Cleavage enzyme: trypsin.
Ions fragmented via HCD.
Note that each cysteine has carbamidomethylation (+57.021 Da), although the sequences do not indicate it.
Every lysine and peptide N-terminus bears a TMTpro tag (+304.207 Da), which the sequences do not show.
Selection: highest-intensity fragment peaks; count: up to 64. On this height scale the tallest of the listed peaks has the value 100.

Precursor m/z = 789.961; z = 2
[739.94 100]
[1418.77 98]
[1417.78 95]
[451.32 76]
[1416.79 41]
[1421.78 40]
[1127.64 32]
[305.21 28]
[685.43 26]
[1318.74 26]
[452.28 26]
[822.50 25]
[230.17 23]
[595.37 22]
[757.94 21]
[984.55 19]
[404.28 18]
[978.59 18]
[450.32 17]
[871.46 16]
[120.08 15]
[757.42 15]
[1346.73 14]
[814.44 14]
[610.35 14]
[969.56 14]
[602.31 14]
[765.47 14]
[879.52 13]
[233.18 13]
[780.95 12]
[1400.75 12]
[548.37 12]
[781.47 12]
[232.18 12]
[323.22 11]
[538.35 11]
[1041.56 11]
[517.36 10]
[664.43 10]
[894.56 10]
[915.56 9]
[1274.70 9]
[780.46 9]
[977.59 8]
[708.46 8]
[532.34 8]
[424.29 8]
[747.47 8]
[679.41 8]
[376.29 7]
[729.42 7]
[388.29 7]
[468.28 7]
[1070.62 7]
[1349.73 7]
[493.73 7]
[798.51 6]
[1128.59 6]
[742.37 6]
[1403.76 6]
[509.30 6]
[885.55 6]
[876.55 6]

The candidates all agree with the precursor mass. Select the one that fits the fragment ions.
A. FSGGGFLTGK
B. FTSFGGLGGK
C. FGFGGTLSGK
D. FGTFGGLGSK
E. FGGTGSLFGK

D, FGTFGGLGSK. For the b and y ions, the match counts are 4 for A, 4 for B, 10 for C, 18 for D and 6 for E.

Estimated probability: 99%
Fragment assignments: 451.32 is y1, 1127.64 is y9, 305.21 is whole tag, 452.28 is b1, 822.50 is y6, 595.37 is y3, 984.55 is b7, 871.46 is b6, 120.08 is immonium F, 757.42 is b4, 814.44 is b5, 610.35 is b3, 969.56 is y7, 765.47 is y5, 780.95 is precursor-H2O^2+, 538.35 is y2, 1041.56 is b8, 708.46 is y4, 424.29 is a1, 747.47 is y5-H2O, 729.42 is a4, 1070.62 is y8, 1128.59 is b9, 509.30 is b2